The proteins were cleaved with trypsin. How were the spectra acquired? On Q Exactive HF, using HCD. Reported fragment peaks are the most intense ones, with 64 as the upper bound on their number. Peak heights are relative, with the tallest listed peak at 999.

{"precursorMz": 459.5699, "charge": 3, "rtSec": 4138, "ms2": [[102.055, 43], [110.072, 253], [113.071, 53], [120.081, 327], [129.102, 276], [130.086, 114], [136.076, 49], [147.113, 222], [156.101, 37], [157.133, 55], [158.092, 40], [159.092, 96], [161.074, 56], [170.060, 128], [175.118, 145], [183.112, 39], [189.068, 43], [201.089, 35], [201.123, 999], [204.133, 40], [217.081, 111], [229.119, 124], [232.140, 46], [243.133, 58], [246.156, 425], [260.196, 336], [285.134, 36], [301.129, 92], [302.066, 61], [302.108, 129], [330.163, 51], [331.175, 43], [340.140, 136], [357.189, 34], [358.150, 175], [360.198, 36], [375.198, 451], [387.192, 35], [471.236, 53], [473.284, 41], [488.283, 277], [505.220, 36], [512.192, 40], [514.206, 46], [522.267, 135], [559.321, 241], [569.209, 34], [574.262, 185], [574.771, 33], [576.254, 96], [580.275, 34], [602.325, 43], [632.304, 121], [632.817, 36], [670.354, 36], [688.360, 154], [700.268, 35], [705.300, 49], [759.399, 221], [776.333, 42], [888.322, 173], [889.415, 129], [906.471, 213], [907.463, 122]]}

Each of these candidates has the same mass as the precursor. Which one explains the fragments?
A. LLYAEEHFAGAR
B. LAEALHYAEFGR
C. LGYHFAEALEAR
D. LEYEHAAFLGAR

Selected: C, LGYHFAEALEAR. Compare the matched b and y ions: 3 for A, 3 for B, 12 for C and 4 for D.

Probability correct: 99%
Fragment annotation: 102.055 = Imm-E; 110.072 = Imm-H; 120.081 = Imm-F; 136.076 = Imm-Y; 158.092 = y1-NH3; 175.118 = y1; 201.089 = int(AE); 243.133 = int(LE); 246.156 = y2; 285.134 = int(HF); 301.129 = int(YH); 357.189 = y3-H2O; 358.150 = int(GYH); 375.198 = y3; 471.236 = b4; 488.283 = y4; 505.220 = int(GYHF); 522.267 = y9++; 559.321 = y5; 632.304 = y11++; 670.354 = y6-H2O; 688.360 = y6; 759.399 = y7; 889.415 = b8; 906.471 = y8